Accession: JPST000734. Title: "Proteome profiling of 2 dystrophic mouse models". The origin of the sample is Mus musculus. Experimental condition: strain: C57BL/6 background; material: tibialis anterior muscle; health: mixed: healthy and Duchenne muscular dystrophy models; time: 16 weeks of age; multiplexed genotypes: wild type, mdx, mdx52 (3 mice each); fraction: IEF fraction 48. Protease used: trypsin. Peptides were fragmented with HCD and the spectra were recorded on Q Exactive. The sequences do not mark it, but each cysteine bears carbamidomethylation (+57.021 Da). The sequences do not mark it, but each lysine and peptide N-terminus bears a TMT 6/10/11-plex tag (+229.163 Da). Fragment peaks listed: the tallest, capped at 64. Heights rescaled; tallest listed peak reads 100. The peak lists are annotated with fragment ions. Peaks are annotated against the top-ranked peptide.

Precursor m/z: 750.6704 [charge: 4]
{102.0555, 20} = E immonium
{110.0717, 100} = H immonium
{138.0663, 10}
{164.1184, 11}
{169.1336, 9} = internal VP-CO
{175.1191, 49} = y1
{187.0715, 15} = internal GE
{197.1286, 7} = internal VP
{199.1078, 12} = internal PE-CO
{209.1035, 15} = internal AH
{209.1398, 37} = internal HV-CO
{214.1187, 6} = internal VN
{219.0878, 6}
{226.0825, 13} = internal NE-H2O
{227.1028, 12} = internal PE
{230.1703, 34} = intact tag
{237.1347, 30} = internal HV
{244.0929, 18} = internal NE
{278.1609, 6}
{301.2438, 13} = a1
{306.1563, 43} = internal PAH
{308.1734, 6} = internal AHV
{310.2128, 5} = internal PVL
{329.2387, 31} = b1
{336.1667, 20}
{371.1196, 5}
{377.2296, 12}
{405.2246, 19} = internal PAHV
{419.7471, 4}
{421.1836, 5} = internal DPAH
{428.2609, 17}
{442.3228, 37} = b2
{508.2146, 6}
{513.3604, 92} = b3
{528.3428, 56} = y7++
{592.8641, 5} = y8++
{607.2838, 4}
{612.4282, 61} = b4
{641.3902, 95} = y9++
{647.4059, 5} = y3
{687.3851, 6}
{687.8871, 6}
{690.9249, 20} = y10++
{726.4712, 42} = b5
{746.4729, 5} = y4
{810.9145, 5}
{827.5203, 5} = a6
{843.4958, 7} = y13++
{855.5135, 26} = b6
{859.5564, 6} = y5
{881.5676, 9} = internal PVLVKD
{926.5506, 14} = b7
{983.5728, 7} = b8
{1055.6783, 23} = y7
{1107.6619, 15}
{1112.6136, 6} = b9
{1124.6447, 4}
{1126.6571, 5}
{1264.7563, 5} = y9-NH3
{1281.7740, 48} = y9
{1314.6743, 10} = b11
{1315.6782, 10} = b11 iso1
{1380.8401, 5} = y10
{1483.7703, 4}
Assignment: VLAVNEAGESDPAHVPEPVLVKDR (0.99)
Modifications: only the fixed ones
Elemental formula: C127[13C]8H221N33[15N]2O41
Matched intensity: 88%
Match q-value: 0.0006
Source protein: Titin (Ttn, A2ASS6)
Protein's organism: Mus musculus
Observed mass: 2998.652 Da